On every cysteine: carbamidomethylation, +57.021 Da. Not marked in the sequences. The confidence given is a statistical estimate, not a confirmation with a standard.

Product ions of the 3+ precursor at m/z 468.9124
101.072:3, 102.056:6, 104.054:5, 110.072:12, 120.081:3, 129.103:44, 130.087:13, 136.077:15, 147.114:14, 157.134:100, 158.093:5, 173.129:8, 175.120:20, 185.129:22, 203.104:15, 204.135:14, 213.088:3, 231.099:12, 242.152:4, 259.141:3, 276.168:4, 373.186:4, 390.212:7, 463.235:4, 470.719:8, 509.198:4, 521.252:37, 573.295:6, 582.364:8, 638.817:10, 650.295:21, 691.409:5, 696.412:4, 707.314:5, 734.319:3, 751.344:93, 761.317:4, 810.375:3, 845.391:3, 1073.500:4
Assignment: KMEEIRGEVEGK (prob. 90%)
Mods: none
Molecular formula: C58H101N17O21S
Error: +5.3 ppm
Protein's organism: Candida albicans
Observed mass: 1403.715 Da
Marked peaks:
| m/z | ion |
|---|---|
| 147.114 | y_1 |
| 204.135 | y_2 |
| 573.295 | y_10 2+ |
| 638.817 | y_11 2+ |
| 129.103 | y_1-H2O |
| 130.087 | y_1-NH3 |
| 463.235 | p-NH3 3+ |
| 102.056 | imm(E) |
| 104.054 | imm(M) |

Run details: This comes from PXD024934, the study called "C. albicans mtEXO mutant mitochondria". The analysed material came from Candida albicans. Sample conditions: material: isolated mitochondria; extract: FASP trypsin digest. The proteins underwent trypsin digestion. Note that the data were acquired on LTQ Orbitrap Elite with HCD fragmentation.